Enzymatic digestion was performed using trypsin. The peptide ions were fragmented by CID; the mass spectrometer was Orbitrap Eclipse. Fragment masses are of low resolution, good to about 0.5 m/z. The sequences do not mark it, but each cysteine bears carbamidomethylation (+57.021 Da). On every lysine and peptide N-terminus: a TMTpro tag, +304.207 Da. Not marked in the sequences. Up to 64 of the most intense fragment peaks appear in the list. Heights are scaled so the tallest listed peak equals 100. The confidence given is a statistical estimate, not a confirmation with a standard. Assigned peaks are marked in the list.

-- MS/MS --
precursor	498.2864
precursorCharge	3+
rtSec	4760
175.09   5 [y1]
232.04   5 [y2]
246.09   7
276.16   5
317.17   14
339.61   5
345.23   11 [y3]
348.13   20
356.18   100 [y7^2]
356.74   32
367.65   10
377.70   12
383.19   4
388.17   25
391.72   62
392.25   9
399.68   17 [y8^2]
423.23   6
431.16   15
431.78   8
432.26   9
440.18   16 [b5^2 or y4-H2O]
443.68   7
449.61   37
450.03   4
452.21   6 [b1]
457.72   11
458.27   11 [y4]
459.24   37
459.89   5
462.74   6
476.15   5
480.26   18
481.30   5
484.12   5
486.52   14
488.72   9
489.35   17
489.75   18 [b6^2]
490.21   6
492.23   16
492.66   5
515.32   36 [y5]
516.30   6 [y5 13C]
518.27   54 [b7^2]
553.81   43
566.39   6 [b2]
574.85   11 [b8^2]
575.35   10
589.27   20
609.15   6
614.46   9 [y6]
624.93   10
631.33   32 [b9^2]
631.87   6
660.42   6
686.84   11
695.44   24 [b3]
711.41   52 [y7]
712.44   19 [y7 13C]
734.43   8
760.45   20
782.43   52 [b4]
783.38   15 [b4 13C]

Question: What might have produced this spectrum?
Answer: FNESPVGLLGR, probability 99%

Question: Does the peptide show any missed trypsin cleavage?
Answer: No missed sites.

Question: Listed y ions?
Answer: y1, y2, y3, y4, y5, y6, y7 and y8.